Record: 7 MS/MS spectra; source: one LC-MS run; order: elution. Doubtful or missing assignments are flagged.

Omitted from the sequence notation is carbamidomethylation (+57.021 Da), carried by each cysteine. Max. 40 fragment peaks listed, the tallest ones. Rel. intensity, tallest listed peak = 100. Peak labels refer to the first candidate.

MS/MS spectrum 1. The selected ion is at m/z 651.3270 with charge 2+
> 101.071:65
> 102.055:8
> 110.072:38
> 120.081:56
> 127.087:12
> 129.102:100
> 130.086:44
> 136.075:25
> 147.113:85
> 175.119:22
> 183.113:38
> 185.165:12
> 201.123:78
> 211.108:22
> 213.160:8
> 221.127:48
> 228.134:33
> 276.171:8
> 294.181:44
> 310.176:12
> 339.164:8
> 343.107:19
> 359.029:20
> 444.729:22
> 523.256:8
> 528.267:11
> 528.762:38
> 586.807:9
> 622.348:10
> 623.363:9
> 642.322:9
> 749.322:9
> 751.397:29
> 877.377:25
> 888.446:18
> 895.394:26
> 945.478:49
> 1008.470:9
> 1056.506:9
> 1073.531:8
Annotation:
  147.113 y1
  294.181 y2
  622.348 y5
  751.397 y6
  888.446 y7
  444.729 y7++
  945.478 y8
  1073.531 y9
  586.807 y10++
  895.394 b8
  1008.470 b9
  129.102 y1-H2O
  130.086 y1-NH3
  276.171 y2-H2O
  1056.506 y9-NH3
  528.267 y9-H2O++
  528.762 y9-NH3++
  211.108 b2-H2O
  339.164 b3-H2O
  749.322 b7-H2O
  877.377 b8-H2O
  102.055 a1
  201.123 a2
  642.322 parent-H2O++
  228.134 internal-VQ
  101.071 imm Q
  110.072 imm H
  120.081 imm F
Assignment: EVQGHESQLFK
Conf.: 0.99
Also possible: none close
Error: -1.3 ppm; Intensity explained: 79%; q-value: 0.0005

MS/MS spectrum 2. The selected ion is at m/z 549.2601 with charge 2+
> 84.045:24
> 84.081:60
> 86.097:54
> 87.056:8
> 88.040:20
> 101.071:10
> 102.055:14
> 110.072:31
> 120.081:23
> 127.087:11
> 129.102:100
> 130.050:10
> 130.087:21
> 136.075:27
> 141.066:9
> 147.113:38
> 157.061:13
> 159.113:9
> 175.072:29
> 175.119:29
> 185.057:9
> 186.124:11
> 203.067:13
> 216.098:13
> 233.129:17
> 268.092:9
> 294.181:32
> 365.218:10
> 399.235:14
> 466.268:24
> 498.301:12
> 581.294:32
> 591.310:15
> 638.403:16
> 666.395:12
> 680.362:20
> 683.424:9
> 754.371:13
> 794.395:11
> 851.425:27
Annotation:
  147.113 y1
  294.181 y2
  365.218 y3
  466.268 y4
  581.294 y5
  680.362 y6
  203.067 b2
  129.102 y1-H2O
  130.087 y1-NH3
  185.057 b2-H2O
  88.040 a1
  175.072 a2
  84.081 imm K-NH3
  87.056 imm N
  120.081 imm F
Assignment: DSTNVDTAFK
Conf.: 0.99
Also possible: none close
Error: +1.8 ppm; Intensity explained: 51%; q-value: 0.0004

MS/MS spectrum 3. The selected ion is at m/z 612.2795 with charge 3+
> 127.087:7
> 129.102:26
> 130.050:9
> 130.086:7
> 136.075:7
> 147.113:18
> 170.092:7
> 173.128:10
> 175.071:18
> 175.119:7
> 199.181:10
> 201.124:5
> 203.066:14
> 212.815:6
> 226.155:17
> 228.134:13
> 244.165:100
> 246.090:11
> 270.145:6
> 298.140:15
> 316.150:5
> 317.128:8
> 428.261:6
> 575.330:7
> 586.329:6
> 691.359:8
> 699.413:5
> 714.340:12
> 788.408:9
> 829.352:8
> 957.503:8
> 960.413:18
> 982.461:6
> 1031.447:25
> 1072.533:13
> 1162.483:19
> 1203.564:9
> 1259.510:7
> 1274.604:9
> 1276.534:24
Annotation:
  147.113 y1
  244.165 y2
  586.329 y5
  699.413 y6
  957.503 y8
  1072.533 y9
  1203.564 y10
  1274.604 y11
  203.066 b2
  316.150 b3
  129.102 y1-H2O
  130.086 y1-NH3
  226.155 y2-H2O
  298.140 b3-H2O
  175.071 a2
  173.128 internal-SL-CO
  201.124 internal-SL
  228.134 internal-LN
  246.090 internal-NM
  317.128 internal-NMA
Assignment: DSLNMAMDEEIARDPK
Conf.: 0.99
Also possible: none close
Error: -3.8 ppm; Intensity explained: 61%; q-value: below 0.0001

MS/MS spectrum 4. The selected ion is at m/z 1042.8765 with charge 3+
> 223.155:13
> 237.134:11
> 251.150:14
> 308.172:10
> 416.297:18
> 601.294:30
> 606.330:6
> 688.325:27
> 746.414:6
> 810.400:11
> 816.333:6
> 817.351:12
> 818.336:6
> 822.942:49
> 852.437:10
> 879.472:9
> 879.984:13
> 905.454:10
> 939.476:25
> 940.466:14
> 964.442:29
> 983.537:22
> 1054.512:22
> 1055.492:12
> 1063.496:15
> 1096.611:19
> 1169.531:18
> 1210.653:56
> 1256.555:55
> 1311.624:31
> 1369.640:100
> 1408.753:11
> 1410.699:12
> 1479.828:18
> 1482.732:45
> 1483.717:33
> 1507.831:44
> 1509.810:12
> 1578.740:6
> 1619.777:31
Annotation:
  852.437 y7
  939.476 y8
  1054.512 y9
  1169.531 y10
  1256.555 y11
  1369.640 y12
  1482.732 y13
  1619.777 y14
  810.400 y14++
  983.537 b9
  1096.611 b10
  1210.653 b11
  1408.753 b13
  1507.831 b14
  822.942 b15++
  879.472 b16++
  1479.828 a14
  223.155 internal-HI-CO
  237.134 internal-VH
  251.150 internal-HI
Assignment: NTRPVNTSILNPTVHILSDDSACIAYVR
Conf.: 0.90
Also possible: none close
Error: +4.8 ppm; Intensity explained: 65%; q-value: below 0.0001

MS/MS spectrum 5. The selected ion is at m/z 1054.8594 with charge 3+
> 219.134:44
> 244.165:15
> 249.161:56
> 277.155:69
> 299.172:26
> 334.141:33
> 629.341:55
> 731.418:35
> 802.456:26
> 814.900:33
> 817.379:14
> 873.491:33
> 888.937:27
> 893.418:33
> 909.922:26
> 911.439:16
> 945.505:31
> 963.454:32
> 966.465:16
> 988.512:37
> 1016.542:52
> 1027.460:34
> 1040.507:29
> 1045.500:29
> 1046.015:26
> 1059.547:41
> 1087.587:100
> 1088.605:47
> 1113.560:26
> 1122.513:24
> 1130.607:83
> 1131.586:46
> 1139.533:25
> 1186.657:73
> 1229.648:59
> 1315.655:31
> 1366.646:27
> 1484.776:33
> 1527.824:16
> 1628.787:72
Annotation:
  219.134 y2
  277.155 b2
  893.418 b7
  888.937 b15++
  988.512 b17++
  1046.015 b18++
  1366.646 b25++
  249.161 a2
Assignment: YLVDSEWKLDSNQPTKADGAGVENNVITV
Conf.: 0.60
Also possible: none close

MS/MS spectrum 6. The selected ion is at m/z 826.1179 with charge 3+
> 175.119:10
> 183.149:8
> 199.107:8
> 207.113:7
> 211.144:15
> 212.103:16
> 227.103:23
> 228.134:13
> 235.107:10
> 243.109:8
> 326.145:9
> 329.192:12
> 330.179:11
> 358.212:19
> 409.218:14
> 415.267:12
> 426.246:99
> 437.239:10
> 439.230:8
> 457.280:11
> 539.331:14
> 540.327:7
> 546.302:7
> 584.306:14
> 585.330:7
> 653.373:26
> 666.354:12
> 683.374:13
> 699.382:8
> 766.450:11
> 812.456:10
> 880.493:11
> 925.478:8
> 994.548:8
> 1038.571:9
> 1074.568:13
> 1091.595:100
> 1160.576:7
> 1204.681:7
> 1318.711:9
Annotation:
  175.119 y1
  329.192 y3
  426.246 y4
  539.331 y5
  653.373 y6
  766.450 y7
  880.493 y8
  994.548 y9
  1091.595 y10
  546.302 y10++
  1204.681 y11
  1318.711 y12
  235.107 b2
  409.218 y4-NH3
  1074.568 y10-NH3
  330.179 b3-H2O
  207.113 a2
  183.149 internal-IP-CO
  199.107 internal-PE-CO
  211.144 internal-IP
  212.103 internal-PN
  227.103 internal-PE
  228.134 internal-VQ
  243.109 internal-QN
  326.145 internal-PNN
  358.212 internal-PLF
  437.239 internal-IPEP
  439.230 internal-NLPN
  457.280 internal-PLFV
  584.306 internal-PEPLF
  666.354 internal-PNNLNL
  683.374 internal-PEPLFV
  699.382 internal-PLFVQN
Assignment: FSIPEPLFVQNLPNNLNLPPGR
Conf.: 0.99
Also possible: none close
Error: +1.8 ppm; Intensity explained: 90%; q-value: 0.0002

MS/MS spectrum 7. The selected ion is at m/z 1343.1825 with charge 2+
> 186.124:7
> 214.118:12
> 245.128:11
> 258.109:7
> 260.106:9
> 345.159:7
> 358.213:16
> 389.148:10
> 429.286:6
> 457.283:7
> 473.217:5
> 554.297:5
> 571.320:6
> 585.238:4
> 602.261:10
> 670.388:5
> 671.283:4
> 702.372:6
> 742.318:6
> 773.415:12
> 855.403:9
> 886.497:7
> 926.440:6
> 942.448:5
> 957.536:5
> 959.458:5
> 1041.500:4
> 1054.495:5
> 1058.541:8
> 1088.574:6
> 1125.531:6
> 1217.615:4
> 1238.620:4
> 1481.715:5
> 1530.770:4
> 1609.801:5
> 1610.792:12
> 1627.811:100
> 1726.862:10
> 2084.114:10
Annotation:
  702.372 y6
  773.415 y7
  886.497 y8
  957.536 y9
  1088.574 y10
  1217.615 y11
  1530.770 y16
  1627.811 y17
  1726.862 y18
  214.118 b2
  345.159 b3
  473.217 b4
  602.261 b5
  959.458 b8
  1058.541 b9
  1609.801 y17-H2O
  1610.792 y17-NH3
  585.238 b5-NH3
  942.448 b8-NH3
  1041.500 b9-NH3
  186.124 a2
  245.128 internal-PF
  258.109 internal-QE
  260.106 internal-MQ
  358.213 internal-PFL
  389.148 internal-MQE
  457.283 internal-PFLV
Assignment: NVMQEPFLVPGGGAAEMALAQALNEK
Conf.: 0.90
Also possible: none close
Error: +7.5 ppm; Intensity explained: 79%; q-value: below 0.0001

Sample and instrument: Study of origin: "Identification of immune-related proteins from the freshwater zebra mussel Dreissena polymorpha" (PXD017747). The sample was prepared from Dreissena polymorpha. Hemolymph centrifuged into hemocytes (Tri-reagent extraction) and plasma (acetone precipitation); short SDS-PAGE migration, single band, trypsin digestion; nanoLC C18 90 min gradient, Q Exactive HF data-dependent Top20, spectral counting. Digestion: trypsin. MS instrument: Q Exactive HF.